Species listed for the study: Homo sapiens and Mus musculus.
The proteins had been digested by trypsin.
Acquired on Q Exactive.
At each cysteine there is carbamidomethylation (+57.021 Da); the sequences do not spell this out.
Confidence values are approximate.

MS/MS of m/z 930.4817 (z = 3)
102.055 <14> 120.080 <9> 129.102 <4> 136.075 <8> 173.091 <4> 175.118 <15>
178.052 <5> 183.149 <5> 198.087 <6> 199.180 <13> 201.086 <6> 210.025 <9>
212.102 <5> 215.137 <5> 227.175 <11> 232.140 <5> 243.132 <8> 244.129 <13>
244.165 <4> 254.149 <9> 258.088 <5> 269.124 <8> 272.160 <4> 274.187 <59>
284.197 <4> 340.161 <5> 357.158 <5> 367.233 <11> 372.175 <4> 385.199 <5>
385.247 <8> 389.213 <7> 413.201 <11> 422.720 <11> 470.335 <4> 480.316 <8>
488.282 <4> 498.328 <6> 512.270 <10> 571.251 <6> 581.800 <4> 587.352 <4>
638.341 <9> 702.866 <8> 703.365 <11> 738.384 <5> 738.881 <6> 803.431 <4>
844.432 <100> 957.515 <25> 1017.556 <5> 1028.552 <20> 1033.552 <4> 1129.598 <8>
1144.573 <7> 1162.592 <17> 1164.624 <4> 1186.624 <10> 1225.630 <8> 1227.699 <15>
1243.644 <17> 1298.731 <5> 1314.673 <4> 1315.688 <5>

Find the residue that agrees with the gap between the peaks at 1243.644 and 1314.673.
The match is alanine (A): gap 71.029, residue mass 71.037.

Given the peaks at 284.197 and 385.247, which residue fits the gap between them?
Here the gap is 101.050, a match for threonine (T) with its residue mass of 101.048.

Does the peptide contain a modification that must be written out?
Nope.

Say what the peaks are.
y1 +R = 175.118; y2 +V = 274.187; y3 +D = 389.213; y4 +V = 488.282; y5 +V = 587.352; y7 +PC = 844.432; y7^2 = 422.720; y8 +L = 957.515; y9 +A = 1028.552; y10 +T = 1129.598; y11 +G = 1186.624; y12 +G = 1243.644; y13 +A = 1314.673; b2 +LL = 227.175; b3 +G = 284.197; b4 +T = 385.247; b5 +I = 498.328; b10 = 1033.552; b11 +E = 1162.592; y12-18 = 1225.630; b4-18 = 367.233; b5-18 = 480.316; a2 = 199.180; a5 = 470.335; int. TA = 173.091; int. AE = 201.086; int. TI = 215.137; int. EI = 243.132; int. TAA = 244.129; int. LGT-18 = 254.149; int. PC = 258.088; int. LGT = 272.160; int. PCV = 357.158; int. EEI = 372.175; int. PCVVD = 571.251; Imm-E = 102.055; Imm-Y = 136.075

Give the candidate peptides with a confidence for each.
LLGTIYTAAEEIEAAGGTALPCVVDVR, 0.99

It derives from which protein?
Hydroxysteroid dehydrogenase-like protein 2 (Hsdl2, Q2TPA8, Mus musculus), residues 50 to 76; the same sequence is also encoded elsewhere (other genes: 1).